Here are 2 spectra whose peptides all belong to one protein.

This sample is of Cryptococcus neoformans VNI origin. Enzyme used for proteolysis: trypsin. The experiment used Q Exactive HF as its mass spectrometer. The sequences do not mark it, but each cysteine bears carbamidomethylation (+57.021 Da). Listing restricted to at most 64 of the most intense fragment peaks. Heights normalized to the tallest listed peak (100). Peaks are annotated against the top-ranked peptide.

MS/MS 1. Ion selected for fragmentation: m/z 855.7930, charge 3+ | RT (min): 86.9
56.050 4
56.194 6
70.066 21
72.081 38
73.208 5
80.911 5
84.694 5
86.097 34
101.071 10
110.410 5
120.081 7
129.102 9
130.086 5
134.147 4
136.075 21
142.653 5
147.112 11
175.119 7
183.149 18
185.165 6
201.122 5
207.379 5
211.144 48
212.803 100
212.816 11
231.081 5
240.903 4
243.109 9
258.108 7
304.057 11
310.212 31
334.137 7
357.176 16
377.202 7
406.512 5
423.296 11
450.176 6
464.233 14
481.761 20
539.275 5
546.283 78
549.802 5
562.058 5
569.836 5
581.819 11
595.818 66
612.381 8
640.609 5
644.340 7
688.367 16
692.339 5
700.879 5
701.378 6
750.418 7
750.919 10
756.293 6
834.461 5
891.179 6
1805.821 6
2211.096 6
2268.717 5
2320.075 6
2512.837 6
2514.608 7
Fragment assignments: 70.066 -> immonium P; 72.081 -> immonium V; 86.097 -> immonium L/I; 101.071 -> immonium Q; 129.102 -> y1-H2O; 130.086 -> y1-NH3; 147.112 -> y1; 183.149 -> int(PL-CO); 201.122 -> int(LS); 211.144 -> int(PL); 258.108 -> int(EQ); 310.212 -> int(VPL); 357.176 -> int(QEV); 377.202 -> y3; 423.296 -> int(PLVL); 464.233 -> y4; 481.761 -> b8^2; 546.283 -> b9^2; 595.818 -> b10^2; 644.340 -> b11^2; 688.367 -> y13^2; 692.339 -> y6; 700.879 -> b12^2; 701.378 -> b12^2 13C; 750.418 -> b13^2; 750.919 -> b13^2 13C; 834.461 -> b7
Rank 1: GHRIEQIQEVPLVLSSSVESTEK
Certainty: 99%

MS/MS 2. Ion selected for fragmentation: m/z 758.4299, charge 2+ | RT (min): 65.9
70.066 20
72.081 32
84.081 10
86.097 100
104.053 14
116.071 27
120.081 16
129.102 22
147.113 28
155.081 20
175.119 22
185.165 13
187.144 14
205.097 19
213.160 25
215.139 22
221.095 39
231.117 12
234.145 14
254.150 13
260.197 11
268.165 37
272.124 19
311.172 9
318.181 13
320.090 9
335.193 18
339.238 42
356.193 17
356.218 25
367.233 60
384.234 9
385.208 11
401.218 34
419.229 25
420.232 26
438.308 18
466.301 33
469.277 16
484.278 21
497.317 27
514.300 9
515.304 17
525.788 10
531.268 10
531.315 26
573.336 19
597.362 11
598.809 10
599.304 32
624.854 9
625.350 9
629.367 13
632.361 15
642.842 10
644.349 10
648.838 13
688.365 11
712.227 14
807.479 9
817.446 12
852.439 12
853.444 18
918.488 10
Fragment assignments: 70.066 -> immonium P; 72.081 -> immonium V; 84.081 -> immonium K-NH3; 86.097 -> immonium L/I; 155.081 -> b2; 175.119 -> y1; 268.165 -> b3; 339.238 -> a4; 367.233 -> b4; 438.308 -> a5; 466.301 -> b5; 525.788 -> y9^2; 573.336 -> y5; 624.854 -> y11^2; 625.350 -> y11^2 13C; 629.367 -> b6; 688.365 -> y6
Rank 1: GPLVVYAKDEGIVR
Certainty: 98%

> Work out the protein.
Large subunit ribosomal protein L4e (CNAG_04762, J9W0B1).

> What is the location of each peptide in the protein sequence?
GHRIEQIQEVPLVLSSSVESTEK (139-161), GPLVVYAKDEGIVR (204-217).

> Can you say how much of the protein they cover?
Residues covered: 37; residues in the protein: 363; coverage: 10%.